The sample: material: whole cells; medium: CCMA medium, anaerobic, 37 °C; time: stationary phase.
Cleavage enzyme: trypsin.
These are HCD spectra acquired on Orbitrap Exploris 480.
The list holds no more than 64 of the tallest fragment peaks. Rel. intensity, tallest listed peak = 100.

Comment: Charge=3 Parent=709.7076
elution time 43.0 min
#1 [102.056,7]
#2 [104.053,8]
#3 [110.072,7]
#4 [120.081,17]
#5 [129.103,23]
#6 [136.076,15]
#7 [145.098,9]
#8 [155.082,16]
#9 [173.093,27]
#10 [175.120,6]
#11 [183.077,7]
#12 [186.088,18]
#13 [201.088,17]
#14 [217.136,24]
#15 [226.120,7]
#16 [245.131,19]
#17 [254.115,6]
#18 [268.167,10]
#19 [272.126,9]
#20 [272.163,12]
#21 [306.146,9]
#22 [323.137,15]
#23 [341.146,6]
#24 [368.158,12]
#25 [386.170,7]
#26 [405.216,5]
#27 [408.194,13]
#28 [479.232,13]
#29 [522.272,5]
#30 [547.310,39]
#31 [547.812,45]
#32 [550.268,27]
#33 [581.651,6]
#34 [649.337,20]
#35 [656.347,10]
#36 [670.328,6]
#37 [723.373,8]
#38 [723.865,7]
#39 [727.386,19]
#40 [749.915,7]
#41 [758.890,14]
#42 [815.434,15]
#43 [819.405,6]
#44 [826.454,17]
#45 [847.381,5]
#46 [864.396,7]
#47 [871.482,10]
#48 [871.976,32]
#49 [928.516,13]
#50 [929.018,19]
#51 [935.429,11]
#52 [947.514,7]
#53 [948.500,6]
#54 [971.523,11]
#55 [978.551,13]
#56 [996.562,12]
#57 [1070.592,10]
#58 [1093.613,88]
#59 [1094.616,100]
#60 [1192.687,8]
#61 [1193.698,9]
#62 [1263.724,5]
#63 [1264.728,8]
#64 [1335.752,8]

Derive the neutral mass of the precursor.
Taking the proton mass 1.00728 off the m/z and then multiplying by 3 gives 2126.101 Da.

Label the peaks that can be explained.
a1 (102.056) | M immonium (104.053) | F immonium (120.081) | y1-H2O (129.103) | Y immonium (136.076) | a2 (173.093) | b2-H2O (183.077) | b2 (201.088) | b3-H2O (254.115) | int AVP (268.167) | b3 (272.126) | int YAA (306.146) | b4-H2O (368.158) | b4 (386.170) | y7-NH3++ (405.216) | int PFY (408.194) | int PFYA (479.232) | y10++ (547.310) | y10++ M+1 (547.812) | int PFYAA (550.268) | int PFYAAV (649.337) | y5 (656.347) | y6 (727.386) | y7 (826.454) | b8 (864.396) | y16++ (871.482) | b9 (935.429) | y9-H2O (978.551) | y9 (996.562) | y10 (1093.613) | y10 M+1 (1094.616) | y11 (1192.687) | y11 M+1 (1193.698) | y12 (1263.724)

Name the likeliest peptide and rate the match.
EAANPFYAAVPGIVASYMKK (99%)

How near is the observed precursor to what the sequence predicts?
From the calculated m/z, 709.7030, an error of +6.5 ppm follows.

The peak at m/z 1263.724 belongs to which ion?
Peak at m/z 1263.724, assigned y12: the last 12 residues (AVPGIVASYMKK), charge 1+.